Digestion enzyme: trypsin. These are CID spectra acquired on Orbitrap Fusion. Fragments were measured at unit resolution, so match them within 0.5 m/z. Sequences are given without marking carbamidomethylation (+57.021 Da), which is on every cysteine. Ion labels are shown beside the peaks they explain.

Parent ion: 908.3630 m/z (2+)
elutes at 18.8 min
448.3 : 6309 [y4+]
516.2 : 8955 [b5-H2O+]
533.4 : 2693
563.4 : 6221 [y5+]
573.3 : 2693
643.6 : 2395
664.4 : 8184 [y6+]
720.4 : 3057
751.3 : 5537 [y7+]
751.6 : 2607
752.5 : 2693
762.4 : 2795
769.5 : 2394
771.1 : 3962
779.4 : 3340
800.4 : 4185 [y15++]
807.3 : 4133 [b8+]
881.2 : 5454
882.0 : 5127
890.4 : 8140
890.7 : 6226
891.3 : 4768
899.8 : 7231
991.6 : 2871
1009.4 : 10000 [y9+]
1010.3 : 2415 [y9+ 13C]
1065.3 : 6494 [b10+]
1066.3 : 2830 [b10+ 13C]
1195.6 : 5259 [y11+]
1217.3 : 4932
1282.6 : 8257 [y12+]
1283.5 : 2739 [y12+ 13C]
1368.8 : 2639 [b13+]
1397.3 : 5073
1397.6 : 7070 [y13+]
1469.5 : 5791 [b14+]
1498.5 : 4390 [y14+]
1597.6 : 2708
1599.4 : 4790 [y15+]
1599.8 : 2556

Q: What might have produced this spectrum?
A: SETTDSGEEESTDTEAK
Match confidence: 0.99

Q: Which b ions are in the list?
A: b8, b10, b13 and b14.

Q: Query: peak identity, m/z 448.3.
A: The signal at m/z 448.3 is annotated y4+: the last 4 residues (TEAK), charge 1+.

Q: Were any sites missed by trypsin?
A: There are none.